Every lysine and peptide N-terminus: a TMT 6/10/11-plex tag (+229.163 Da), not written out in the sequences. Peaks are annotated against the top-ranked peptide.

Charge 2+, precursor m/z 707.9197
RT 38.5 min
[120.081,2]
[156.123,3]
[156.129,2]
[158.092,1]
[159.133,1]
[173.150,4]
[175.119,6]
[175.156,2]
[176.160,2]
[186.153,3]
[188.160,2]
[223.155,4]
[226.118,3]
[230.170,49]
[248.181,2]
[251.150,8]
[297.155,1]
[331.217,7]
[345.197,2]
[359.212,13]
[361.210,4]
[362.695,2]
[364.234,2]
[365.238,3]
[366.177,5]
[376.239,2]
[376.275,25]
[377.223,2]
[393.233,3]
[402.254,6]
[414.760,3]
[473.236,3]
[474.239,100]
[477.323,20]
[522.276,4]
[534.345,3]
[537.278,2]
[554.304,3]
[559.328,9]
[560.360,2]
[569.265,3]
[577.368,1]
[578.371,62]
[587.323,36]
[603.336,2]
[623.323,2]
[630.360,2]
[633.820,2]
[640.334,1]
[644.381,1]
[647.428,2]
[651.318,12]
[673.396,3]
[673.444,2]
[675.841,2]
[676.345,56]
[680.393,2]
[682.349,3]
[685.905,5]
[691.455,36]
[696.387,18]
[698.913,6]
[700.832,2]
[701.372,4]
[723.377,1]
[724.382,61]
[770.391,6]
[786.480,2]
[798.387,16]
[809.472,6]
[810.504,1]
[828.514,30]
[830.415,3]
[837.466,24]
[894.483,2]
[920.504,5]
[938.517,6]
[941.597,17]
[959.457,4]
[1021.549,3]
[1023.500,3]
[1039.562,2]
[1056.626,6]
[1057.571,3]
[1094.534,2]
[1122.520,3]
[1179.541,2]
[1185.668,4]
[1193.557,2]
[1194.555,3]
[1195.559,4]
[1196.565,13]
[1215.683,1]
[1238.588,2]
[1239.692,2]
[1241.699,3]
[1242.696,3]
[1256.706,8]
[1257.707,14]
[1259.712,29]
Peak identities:
| m/z | ion |
|---|---|
| 223.155 | internal IH-28 |
| 230.170 | whole tag |
| 251.150 | internal IH |
| 331.217 | a1 |
| 359.212 | b1 |
| 362.695 | b4^2 |
| 364.234 | internal IHI |
| 366.177 | internal DIH |
| 376.275 | y1 |
| 414.760 | y5^2 |
| 474.239 | b2 |
| 477.323 | y2 |
| 559.328 | a3 |
| 560.360 | y3-18 |
| 578.371 | y3 |
| 587.323 | b3 |
| 673.444 | y4-18 |
| 691.455 | y4 |
| 696.387 | a4 |
| 698.913 | prec-18^2 |
| 724.382 | b4 |
| 809.472 | a5 |
| 810.504 | y5-18 |
| 828.514 | y5 |
| 837.466 | b5 |
| 920.504 | b6-18 |
| 938.517 | b6 |
| 941.597 | y6 |
| 1021.549 | b7-18 |
| 1039.562 | b7 |
| 1056.626 | y7 |
Putative IDs:
* EDIHITTK: 99%
Modified residues: only the fixed ones | Elemental formula: C57[13C]8H109N13[15N]2O19 | Calculated monoisotopic mass: 1413.8233 Da | Share of listed intensity explained: 64% | Bonds covered: 7 of 7 | Organism: Drosophila melanogaster | Precursor neutral mass: 1413.825 Da | Order not fixed by the main ion series: none
Further peaks fit a co-eluting peptide: YEEFPQAM(+15.99)R (2+), giving y1 175.119, b2 522.276, b3 651.318, b4 798.387, b6 1023.500, b7 1094.534

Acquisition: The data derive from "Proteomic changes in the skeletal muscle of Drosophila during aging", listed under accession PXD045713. Origin (species): Drosophila melanogaster. The sample: run type: fraction series; strain: w1118; material: thorax (skeletal muscle), male; mixed conditions: age 1 week and 8 weeks; fraction: 10. Proteins were digested with trypsin. Peptides were fragmented with HCD and the spectra were recorded on Orbitrap Fusion.